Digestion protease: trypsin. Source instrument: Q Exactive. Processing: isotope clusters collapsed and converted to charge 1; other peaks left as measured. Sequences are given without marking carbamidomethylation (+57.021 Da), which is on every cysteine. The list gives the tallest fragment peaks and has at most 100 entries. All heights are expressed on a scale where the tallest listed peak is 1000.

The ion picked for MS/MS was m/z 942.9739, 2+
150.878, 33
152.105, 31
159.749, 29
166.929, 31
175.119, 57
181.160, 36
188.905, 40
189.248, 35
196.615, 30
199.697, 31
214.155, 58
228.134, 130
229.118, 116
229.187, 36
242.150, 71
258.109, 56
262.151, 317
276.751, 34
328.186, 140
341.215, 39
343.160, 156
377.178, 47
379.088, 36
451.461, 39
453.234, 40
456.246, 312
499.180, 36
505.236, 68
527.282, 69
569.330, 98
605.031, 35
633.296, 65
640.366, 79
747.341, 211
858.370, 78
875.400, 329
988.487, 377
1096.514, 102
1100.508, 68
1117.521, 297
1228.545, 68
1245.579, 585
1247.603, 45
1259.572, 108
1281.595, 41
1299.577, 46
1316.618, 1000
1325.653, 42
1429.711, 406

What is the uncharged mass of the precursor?
1883.933 Da, which is the difference m/z − 1.00728 multiplied by 2.

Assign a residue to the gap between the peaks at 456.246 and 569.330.
The distance between the peaks is 113.084, which fits the residue mass of leucine or isoleucine (L/I), 113.084.

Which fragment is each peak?
175.119 (y1) | 262.151 (y2) | 377.178 (y3) | 505.236 (y4) | 633.296 (y5) | 747.341 (y6) | 875.400 (y7) | 988.487 (y8) | 1117.521 (y9) | 1245.579 (y10) | 1316.618 (y11) | 1429.711 (y12) | 229.118 (b2) | 328.186 (b3) | 456.246 (b4) | 569.330 (b5) | 640.366 (b6) | 858.370 (y7-17) | 1228.545 (y10-17) | 214.155 (int(QL-28)) | 228.134 (int(VQ)) | 242.150 (int(QL)) | 258.109 (int(QQ(+0.98))) | 343.160 (int(DVQ))

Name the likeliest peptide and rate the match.
IDVQLAQQ(+0.98)LQNQQDSR
Confidence in the match: very high, 99%
Alternatives: none found

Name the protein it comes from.
12S seed storage protein CRC (CRC, Q96318), residues 283 to 298 (other genes whose proteins hold it: 1).

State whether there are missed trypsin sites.
The peptide contains none.

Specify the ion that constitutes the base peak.
The identity of the m/z 1316.618 peak is y11: the last 11 residues (AQQLQNQQDSR), charge 1+.